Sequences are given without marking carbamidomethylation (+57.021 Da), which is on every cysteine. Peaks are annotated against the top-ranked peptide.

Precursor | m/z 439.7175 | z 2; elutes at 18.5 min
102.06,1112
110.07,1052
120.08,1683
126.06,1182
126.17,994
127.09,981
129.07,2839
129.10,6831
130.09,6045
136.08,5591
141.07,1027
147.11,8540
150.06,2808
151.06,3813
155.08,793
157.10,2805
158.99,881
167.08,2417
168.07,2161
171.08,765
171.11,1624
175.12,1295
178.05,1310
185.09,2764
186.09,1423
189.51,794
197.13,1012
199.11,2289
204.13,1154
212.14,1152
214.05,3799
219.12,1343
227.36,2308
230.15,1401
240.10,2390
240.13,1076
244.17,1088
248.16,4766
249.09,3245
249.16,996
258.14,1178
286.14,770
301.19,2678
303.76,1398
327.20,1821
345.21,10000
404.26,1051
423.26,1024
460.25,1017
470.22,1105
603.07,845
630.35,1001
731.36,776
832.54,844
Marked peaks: 147.11 (y1 +K); 248.16 (y2 +T); 345.21 (y3 +P); 630.35 (y6 +VAD); 249.09 (b2 +TM[+15.9949]); 129.10 (y1-H2O); 130.09 (y1-NH3); 230.15 (y2-H2O); 327.20 (y3-H2O); 185.09 (b2-CH4SO); 470.22 (b5-CH4SO); 286.14 (internal VAD)
Assignment: TM[+15.9949]VADPTK (99%)
Formula: C36H63N9O14S | Calculated mass: 877.4215 Da | Cleavages seen: 4 of 7 | Residues whose order the peaks leave open: T1-M2, V3-D5

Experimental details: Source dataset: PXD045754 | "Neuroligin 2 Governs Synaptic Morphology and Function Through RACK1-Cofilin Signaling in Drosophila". Sample origin: Drosophila melanogaster. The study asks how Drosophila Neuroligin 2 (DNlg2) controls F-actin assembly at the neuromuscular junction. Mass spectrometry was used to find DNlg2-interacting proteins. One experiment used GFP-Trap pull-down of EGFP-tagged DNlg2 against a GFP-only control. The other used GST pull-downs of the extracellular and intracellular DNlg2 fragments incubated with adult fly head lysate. The sample: extract: affinity pull-down. The sample was digested using trypsin. Mass spectrometer: Q Exactive. Fragmentation method: HCD.